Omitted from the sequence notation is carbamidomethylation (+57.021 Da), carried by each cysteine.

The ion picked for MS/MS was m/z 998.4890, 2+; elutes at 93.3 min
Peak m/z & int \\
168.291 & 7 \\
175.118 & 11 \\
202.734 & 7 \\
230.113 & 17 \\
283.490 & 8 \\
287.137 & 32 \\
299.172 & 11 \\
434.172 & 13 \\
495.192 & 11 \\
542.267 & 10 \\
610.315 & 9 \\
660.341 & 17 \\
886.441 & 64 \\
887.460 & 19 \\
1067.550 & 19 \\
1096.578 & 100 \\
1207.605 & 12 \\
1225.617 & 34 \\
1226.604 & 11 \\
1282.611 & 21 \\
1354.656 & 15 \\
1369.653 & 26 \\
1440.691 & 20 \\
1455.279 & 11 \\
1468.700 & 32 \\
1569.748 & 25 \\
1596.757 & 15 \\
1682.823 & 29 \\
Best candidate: TQGLQNEEPLPEGWEIR
Reliability: secure, 99%
Molecular formula: C87H134N24O30; Calculated monoisotopic mass: 1994.9698 Da; Explained intensity: 59%; Backbone bonds with an ion: 11 of 16; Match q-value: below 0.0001; Residues whose order the peaks leave open: T1-Q2, P9-L10, G13-I16
Explained peaks: 175.118 = y(1); 230.113 = b(2); 287.137 = b(3); 299.172 = internal QGL; 660.341 = y(5); 886.441 = y(7); 1096.578 = y(9); 1207.605 = b(11); 1225.617 = y(10); 1354.656 = y(11); 1468.700 = y(12); 1596.757 = y(13)

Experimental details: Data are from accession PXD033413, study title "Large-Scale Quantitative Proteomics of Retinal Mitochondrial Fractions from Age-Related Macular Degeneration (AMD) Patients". The biological source of the sample is Homo sapiens. Proteins were cut into peptides with trypsin. Measured on Orbitrap Fusion Lumos.